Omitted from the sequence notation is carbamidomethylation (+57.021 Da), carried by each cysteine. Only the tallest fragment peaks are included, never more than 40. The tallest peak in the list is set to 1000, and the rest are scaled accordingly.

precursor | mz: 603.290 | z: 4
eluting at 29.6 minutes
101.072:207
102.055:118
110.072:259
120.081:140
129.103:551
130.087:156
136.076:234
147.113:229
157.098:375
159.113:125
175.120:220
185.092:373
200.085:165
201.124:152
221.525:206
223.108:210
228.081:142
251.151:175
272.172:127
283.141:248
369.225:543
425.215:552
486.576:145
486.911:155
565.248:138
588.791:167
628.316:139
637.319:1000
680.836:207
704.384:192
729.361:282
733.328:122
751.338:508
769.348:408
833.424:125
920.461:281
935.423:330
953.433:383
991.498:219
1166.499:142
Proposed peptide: EPRPN[+0.9840]SSPSPSPGQASETPHPRP
Reliability: very strong, 99%
Runners-up: nothing close
Mods: deamidation on N5
Elemental formula: C101H156N32O37
Monoisotopic mass: 2409.1309 Da
Explained intensity: 70%
Cleavages seen: 11 of 22
Protein: Sulfotransferase 2B1 (SULT2B1, O00204)
Protein positions: 342-364
Order not fixed by the main ion series: E1-S7, P8-S9, G13-Q14, T18-H20, R22-P23
Matched peaks:
101.072:207 [imm(Q)]
102.055:118 [a1]
110.072:259 [imm(H)]
120.081:140 [n/a]
129.103:551 [n/a]
130.087:156 [n/a]
136.076:234 [n/a]
147.113:229 [n/a]
157.098:375 [SP-CO internal]
159.113:125 [n/a]
175.120:220 [n/a]
185.092:373 [SP internal]
200.085:165 [n/a]
201.124:152 [n/a]
221.525:206 [n/a]
223.108:210 [n/a]
228.081:142 [n/a]
251.151:175 [n/a]
272.172:127 [y2]
283.141:248 [PGQ internal]
369.225:543 [y3]
425.215:552 [y12+++]
486.576:145 [y14+++]
486.911:155 [y14+++ isotope]
565.248:138 [n/a]
588.791:167 [y11++]
628.316:139 [y12-H2O++]
637.319:1000 [y12++]
680.836:207 [y13++]
704.384:192 [y6]
729.361:282 [y14++]
733.328:122 [n/a]
751.338:508 [b7-H2O]
769.348:408 [b7]
833.424:125 [y7]
920.461:281 [y8]
935.423:330 [b9-H2O]
953.433:383 [b9]
991.498:219 [y9]
1166.499:142 [n/a]

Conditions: The sample under study is from Homo sapiens. Sample details: material: bladder tissue; method: LC-MS/MS, Q Exactive HF. The data were collected using HCD fragmentation.